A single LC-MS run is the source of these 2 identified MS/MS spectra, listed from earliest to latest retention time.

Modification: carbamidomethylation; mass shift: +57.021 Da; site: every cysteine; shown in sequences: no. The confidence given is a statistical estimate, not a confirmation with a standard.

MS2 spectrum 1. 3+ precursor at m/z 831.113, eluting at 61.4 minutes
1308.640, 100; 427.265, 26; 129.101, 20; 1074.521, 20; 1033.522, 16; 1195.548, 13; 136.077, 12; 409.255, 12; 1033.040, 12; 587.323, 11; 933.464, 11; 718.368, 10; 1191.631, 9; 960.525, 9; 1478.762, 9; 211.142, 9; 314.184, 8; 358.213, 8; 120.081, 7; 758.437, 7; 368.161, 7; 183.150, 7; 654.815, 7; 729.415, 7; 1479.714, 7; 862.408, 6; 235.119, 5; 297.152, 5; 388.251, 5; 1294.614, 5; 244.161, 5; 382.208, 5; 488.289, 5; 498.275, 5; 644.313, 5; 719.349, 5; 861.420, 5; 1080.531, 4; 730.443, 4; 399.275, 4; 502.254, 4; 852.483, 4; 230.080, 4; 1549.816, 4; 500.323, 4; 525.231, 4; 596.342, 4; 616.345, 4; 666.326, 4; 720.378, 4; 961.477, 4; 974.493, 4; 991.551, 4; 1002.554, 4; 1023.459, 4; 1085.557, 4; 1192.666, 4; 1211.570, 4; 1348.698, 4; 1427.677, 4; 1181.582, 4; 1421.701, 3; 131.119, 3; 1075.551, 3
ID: GQKIPIFSAAGLPHNEIAAQICR (90%)
Mods: only the fixed ones
Elemental formula: C110H179N33O31S
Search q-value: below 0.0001
Measured neutral mass: 2490.317 Da
Order taken from the database: G1-K3, P5-A9, G11-L12, P13-H14, N15-I17, A18-R23
Annotated peaks: y6 = 718.368, y9 = 1074.521, y11 = 1308.640, y11 2+ = 654.815, y13 = 1478.762, y14 = 1549.816, y19 2+ = 1033.040, b3 = 314.184, b4 = 427.265, b3-NH3 = 297.152, b4-H2O = 409.255, a4 = 399.275, internal-PH = 235.119, internal-PIF = 358.213, internal-PIFSAA = 587.323, imm F = 120.081

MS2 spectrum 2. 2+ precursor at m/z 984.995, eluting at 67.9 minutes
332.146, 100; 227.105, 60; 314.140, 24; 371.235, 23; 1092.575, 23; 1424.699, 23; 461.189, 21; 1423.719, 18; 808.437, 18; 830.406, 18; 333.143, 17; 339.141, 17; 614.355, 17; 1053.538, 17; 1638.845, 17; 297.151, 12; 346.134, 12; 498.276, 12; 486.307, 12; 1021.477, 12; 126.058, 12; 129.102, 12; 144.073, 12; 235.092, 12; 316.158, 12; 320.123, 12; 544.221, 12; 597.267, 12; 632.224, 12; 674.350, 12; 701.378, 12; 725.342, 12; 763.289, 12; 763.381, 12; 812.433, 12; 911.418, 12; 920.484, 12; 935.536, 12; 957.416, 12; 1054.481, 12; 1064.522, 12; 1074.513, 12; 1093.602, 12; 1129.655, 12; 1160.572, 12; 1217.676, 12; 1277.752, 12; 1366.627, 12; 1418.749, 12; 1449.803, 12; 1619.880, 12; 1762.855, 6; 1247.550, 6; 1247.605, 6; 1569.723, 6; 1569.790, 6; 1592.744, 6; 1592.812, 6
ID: FLDGIYVSEKGTVVEPES (90%)
Mods: none
Elemental formula: C89H137N19O31
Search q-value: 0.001
Measured neutral mass: 1967.975 Da
Order taken from the database: F1-I5, Y6-V7, E9-V14, E17-S18
Annotated peaks: y2 = 235.092, y3 = 332.146, y4 = 461.189, y10 = 1074.513, y13 = 1423.719, b7 = 808.437, y3-H2O = 314.140

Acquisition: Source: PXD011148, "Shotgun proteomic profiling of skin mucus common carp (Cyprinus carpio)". Derived from Cyprinus carpio. Recorded for this sample: material: skin mucus; treatment: non-exposed control; group: non-exposed control. enzyme=trypsin. Instrument used: TripleTOF 5600.